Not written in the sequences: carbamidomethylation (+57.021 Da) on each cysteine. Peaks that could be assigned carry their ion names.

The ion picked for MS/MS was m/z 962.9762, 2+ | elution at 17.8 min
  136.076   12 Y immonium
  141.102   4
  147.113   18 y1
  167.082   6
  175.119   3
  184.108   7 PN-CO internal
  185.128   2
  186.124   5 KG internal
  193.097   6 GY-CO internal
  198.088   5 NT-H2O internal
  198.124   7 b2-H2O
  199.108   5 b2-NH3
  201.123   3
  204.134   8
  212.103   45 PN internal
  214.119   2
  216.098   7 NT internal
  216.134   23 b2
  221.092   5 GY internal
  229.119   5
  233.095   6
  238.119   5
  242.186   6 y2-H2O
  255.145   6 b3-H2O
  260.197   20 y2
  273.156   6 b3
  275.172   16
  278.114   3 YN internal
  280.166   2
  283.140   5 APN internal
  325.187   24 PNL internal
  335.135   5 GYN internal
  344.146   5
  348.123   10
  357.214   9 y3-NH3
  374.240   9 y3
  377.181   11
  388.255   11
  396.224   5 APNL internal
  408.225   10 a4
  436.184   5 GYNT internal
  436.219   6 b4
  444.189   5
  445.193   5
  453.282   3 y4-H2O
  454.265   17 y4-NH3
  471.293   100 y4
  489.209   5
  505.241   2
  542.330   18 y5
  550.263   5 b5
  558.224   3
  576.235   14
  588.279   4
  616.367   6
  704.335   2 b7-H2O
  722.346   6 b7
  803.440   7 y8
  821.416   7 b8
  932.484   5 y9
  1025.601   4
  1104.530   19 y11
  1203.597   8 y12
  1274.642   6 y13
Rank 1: SKGYNTAVGDEGGFAPNLK
Confidence: 99%
Elemental formula: C84H129N23O29
Theoretical neutral mass: 1923.9327 Da
Precursor error: +2.7 ppm
Share of listed intensity explained: 75%
Bonds covered: 14 of 18
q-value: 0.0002
Protein match: Enolase (eno, A0A191W6B1)
Neutral mass: 1923.938 Da
Residues the ladder does not order: S1-K2, G9-D10, G12-F14

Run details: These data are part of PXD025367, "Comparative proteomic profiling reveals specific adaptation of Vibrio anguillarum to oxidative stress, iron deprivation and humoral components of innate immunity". Sample: Vibrio anguillarum. Enzyme: trypsin. Precursors were fragmented using HCD; instrument: Q Exactive.